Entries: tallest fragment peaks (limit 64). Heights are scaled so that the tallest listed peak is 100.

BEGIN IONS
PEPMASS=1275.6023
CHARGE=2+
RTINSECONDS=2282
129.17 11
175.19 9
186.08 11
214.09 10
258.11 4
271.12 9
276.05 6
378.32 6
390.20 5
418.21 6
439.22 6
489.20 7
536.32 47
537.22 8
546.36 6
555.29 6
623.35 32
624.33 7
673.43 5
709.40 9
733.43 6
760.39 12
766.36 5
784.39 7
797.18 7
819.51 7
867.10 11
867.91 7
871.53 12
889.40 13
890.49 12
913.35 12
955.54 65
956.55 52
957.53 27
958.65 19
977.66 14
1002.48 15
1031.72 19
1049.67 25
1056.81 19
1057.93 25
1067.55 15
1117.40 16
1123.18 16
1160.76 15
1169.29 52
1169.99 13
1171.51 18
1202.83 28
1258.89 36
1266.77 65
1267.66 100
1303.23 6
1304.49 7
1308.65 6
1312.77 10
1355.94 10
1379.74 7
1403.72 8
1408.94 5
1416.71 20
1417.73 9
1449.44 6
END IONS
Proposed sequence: NVGFATNNSEHITYLEHSPYEK, probability 99%
Modified residues: none; Elemental formula: C113H164N30O38; Monoisotopic mass: 2549.1823 Da; Explained intensity: 46%; Cleavages seen: 14 of 21; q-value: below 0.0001; Protein: Cell division cycle 5-like protein (Cdc5l, Q6A068); Residues: 602-623; Taxon: Mus musculus; Neutral mass: 2549.190 Da
Peak identities: 129.17 y1-H2O, 186.08 a2, 214.09 b2, 258.11 y2-H2O, 271.12 b3, 276.05 y2, 390.20 a4, 418.21 b4, 439.22 y3, 489.20 b5, 536.32 y4, 537.22 y4 iso1, 623.35 y5, 624.33 y5 iso1, 760.39 y6, 867.10 y14++, 889.40 y7, 955.54 b17-H2O++, 1002.48 y8, 1031.72 y17++, 1056.81 b19++, 1169.29 y20++, 1171.51 b11, 1202.83 b21++, 1266.77 precursor-H2O++, 1379.74 y11

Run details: organism=Mus musculus. Digestion of the proteins employed trypsin. Mass spectrometer: Orbitrap Fusion. Fragmentation method: HCD. Expect fragment mass errors of up to 0.5 m/z.